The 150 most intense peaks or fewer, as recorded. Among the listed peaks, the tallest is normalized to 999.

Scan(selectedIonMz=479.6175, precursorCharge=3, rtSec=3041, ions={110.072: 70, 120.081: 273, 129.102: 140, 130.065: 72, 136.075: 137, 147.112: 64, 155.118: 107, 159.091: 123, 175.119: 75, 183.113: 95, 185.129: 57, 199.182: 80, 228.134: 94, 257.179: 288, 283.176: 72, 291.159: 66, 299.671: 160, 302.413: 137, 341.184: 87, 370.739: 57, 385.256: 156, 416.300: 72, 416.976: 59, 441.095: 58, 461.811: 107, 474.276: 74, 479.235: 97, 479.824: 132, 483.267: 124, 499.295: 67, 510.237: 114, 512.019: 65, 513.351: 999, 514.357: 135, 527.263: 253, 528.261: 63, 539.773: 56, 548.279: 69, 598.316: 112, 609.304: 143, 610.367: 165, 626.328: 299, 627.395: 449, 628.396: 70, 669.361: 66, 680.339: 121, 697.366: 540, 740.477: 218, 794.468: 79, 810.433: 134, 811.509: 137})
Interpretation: (+26)-KGEWVALNPLRK
Match confidence: 0.90
Modifications: an acetaldehyde adduct on the N-terminus; Mass error: +0.5 ppm; Explained intensity: 64%; From protein: Complement factor H (CFH, P08603); Protein positions: 68-79; Taxon: Homo sapiens; Neutral mass: 1435.831 Da; Order not shown by the fragments: G2-E3, L10-R11
Ion assignments:
ion	m/z
y1-H2O	129.102
y1	147.112
b1	155.118
W immonium	159.091
internal AL	185.129
internal LN	228.134
y4²⁺	257.179
b3	341.184
y6²⁺	370.739
y3	416.300
b4-NH3	510.237
y4	513.351
y4 isotope	514.357
b4	527.263
b4 isotope	528.261
b5-NH3	609.304
y5-NH3	610.367
b5	626.328
y5	627.395
y5 isotope	628.396
b6-NH3	680.339
b6	697.366
y6	740.477
y7	811.509

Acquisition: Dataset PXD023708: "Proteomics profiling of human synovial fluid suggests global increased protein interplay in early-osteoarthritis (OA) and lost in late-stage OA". The sample is from Homo sapiens. Hyaluronidase treatment, MARS Hu7 depletion, reduction/alkylation, ethanol precipitation, trypsin digestion, 30 kDa filter and C18 cleanup, iRT spike-in; EASY-nLC 1000 nano C18 125 min gradient on Q Exactive HF-X, DIA and DDA. The sample: material: synovial fluid; clinical group: knee osteoarthritis. The enzyme used for digestion was trypsin. Recorded with HCD fragmentation (instrument: Q Exactive HF-X).